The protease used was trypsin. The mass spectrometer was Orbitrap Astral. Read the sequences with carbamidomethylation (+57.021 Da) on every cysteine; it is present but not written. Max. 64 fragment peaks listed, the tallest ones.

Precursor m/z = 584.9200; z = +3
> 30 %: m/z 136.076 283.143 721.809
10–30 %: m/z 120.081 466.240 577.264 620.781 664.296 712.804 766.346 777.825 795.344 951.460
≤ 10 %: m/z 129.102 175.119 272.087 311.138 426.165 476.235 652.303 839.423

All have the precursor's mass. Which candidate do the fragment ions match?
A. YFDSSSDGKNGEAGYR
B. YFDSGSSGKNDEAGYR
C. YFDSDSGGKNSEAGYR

Best fit: A
The b and y ion matches total 13 for A, 8 for B and 8 for C.

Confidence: 0.99
Peaks accounted for:
- 120.081: immonium F
- 136.076: immonium Y
- 175.119: y1
- 283.143: a2
- 311.138: b2
- 426.165: b3
- 466.240: y4
- 476.235: y9++
- 577.264: y11++
- 620.781: y12++
- 652.303: y6
- 664.296: y13++
- 712.804: y14-H2O++
- 721.809: y14++
- 766.346: y7
- 795.344: y15++
- 951.460: y9